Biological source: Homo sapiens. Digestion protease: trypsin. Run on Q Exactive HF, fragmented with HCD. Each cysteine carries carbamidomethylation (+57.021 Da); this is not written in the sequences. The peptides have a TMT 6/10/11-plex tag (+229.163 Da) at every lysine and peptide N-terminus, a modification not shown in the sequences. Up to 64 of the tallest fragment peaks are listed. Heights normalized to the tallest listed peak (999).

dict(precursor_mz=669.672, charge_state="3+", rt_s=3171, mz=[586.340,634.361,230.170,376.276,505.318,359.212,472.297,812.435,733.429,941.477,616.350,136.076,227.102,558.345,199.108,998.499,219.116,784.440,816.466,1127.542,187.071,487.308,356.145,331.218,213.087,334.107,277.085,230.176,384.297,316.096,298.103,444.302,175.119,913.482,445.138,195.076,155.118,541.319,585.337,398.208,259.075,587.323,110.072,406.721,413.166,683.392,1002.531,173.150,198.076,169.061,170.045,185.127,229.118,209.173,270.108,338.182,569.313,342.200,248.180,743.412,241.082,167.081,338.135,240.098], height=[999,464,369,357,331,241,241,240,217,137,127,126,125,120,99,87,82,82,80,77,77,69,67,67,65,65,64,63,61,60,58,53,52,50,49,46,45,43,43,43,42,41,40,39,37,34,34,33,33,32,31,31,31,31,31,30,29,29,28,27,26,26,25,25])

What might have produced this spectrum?
ELNPEEGEM[Oxidation]VEEK
Assignment confidence: high

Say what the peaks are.
b3 = 586.340, y3 = 634.361, intact tag = 230.170, y1 = 376.276, y2 = 505.318, b1 = 359.212, b2 = 472.297, b5 = 812.435, y4 = 733.429, b6 = 941.477, y3-H2O = 616.350, internal PE = 227.102, a3 = 558.345, internal PE-CO = 199.108, b7 = 998.499, a5 = 784.440, y5-CH4SO = 816.466, b8 = 1127.542, internal EG = 187.071, y2-H2O = 487.308, internal PEE = 356.145, a1 = 331.218, internal GEM[Oxidation] = 334.107, internal EM[Oxidation] = 277.085, internal GEM[Oxidation]-H2O = 316.096, a2 = 444.302, a6 = 913.482, internal EM[Oxidation]-H2O = 259.075, internal PEEG = 413.166, b4 = 683.392, y7-CH4SO = 1002.531, internal EG-H2O = 169.061, internal VE = 229.118, b3-NH3 = 569.313, internal PEE-H2O = 338.135

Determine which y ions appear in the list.
y1, y2, y3 and y4.